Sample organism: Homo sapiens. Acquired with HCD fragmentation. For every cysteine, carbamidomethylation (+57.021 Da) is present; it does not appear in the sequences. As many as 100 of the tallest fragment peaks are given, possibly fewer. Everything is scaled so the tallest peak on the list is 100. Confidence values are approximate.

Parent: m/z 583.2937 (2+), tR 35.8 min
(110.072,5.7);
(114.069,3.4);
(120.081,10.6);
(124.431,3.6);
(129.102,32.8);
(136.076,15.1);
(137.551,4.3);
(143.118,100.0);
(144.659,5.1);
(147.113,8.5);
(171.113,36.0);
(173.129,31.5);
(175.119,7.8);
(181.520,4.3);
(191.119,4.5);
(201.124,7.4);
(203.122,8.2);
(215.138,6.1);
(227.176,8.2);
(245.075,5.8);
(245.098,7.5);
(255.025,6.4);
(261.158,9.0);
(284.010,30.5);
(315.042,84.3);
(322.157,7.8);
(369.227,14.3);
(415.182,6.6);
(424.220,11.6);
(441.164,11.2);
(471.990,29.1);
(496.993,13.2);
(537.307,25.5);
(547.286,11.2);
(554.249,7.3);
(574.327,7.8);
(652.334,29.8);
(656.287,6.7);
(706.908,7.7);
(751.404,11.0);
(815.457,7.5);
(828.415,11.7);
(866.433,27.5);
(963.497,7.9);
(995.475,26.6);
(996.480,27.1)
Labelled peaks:
143.118 → a2
171.113 → b2
129.102 → y1-H2O
652.334 → y5
866.433 → y7
996.480 → y8 isotope
995.475 → y8
537.307 → y4
136.076 → imm Y
424.220 → y3
751.404 → y6
261.158 → y2
147.113 → y1
415.182 → b4
Peptide call: GLEDVDLYNK
Est. probability: 99%
Modified residues: none
Calculated monoisotopic mass: 1164.5663 Da
Cleavages seen: 8 of 9
Measured neutral mass: 1164.573 Da